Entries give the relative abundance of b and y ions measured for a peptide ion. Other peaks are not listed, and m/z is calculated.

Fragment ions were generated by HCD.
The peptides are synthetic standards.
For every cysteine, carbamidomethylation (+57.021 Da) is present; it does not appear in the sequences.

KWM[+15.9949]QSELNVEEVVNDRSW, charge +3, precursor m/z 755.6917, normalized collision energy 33
peak 205.0972 60 (y1)
peak 292.1292 9 (y2)
peak 315.1815 5 (b2)
peak 403.6787 4 (b6++)
peak 448.2303 24 (y3)
peak 460.2207 5 (b7++)
peak 462.2169 7 (b3)
peak 517.2422 14 (b8++)
peak 563.2573 18 (y4)
peak 566.7764 28 (b9++)
peak 631.2977 10 (b10++)
peak 677.3002 99 (y5)
peak 677.3076 99 (b5)
peak 776.3686 100 (y6)
peak 806.3502 29 (b6)
peak 875.4370 44 (y7)
peak 919.4342 18 (b7)
peak 987.4729 9 (b16++)
peak 1004.4796 43 (y8)
peak 1033.4772 35 (b8)
peak 1132.5455 11 (b9)
peak 1133.5222 34 (y9)
peak 1390.6307 6 (b11)

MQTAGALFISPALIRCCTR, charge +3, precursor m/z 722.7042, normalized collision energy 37
peak 175.1190 54 (y1)
peak 260.1064 45 (b2)
peak 361.1540 18 (b3)
peak 573.7972 21 (y9++)
peak 617.3132 38 (y10++)
peak 673.8552 48 (y11++)
peak 747.3894 72 (y12++)
peak 803.9315 28 (y13++)
peak 839.4500 29 (y14++)
peak 867.9608 80 (y15++)
peak 903.4793 45 (y16++)
peak 954.0031 100 (y17++)
peak 1018.0324 15 (y18++)

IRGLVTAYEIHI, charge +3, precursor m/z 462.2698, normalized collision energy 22
peak 132.1019 8 (y1)
peak 220.6526 2 (b4++)
peak 269.1608 21 (y2)
peak 270.1868 3 (b5++)
peak 320.7107 22 (b6++)
peak 337.6790 34 (y5++)
peak 356.2292 10 (b7++)
peak 373.1976 13 (y6++)
peak 382.2449 19 (y3)
peak 423.7214 19 (y7++)
peak 440.2980 24 (b4)
peak 511.2875 41 (y4)
peak 539.3664 62 (b5)
peak 627.3537 3 (b11++)
peak 640.4141 35 (b6)
peak 674.3508 100 (y5)
peak 711.4512 41 (b7)
peak 745.3879 41 (y6)
peak 846.4356 17 (y7)
peak 874.5145 3 (b8)

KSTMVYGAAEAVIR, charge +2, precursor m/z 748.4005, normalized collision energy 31
peak 175.1190 12 (y1)
peak 216.1343 11 (b2)
peak 288.2030 4 (y2)
peak 317.1819 5 (b3)
peak 387.2714 2 (y3)
peak 448.2224 7 (b4)
peak 458.3085 12 (y4)
peak 475.2587 1 (y9++)
peak 547.2908 18 (b5)
peak 587.3511 5 (y5)
peak 658.3882 12 (y6)
peak 684.3530 1 (y13++)
peak 710.3542 10 (b6)
peak 729.4254 11 (y7)
peak 767.3756 2 (b7)
peak 786.4468 60 (y8)
peak 838.4128 2 (b8)
peak 909.4499 2 (b9)
peak 949.5101 100 (y9)
peak 1038.4924 2 (b10)
peak 1048.5786 36 (y10)
peak 1109.5295 2 (b11)
peak 1179.6190 17 (y11)
peak 1208.5980 2 (b12)
peak 1280.6667 15 (y12)
peak 1367.6987 21 (y13)

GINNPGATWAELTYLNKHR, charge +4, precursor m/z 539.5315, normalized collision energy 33
peak 171.1128 100 (b2)
peak 175.1190 28 (y1)
peak 285.1557 4 (b3)
peak 312.1779 19 (y2)
peak 399.1987 5 (b4)
peak 415.7352 10 (y6++)
peak 440.2728 5 (y3)
peak 466.2591 24 (y7++)
peak 522.8011 24 (y8++)
peak 554.3157 21 (y4)
peak 587.3224 31 (y9++)
peak 622.8409 64 (y10++)
peak 624.3235 5 (y16+++)
peak 667.3998 23 (y5)
peak 715.8806 32 (y11++)
peak 725.3577 4 (b8)
peak 766.4044 14 (y12++)
peak 830.4631 35 (y6)
peak 878.9601 15 (y15++)
peak 931.5108 58 (y7)
peak 1044.5948 11 (y8)
peak 1173.6375 5 (y9)
peak 1244.6746 4 (y10)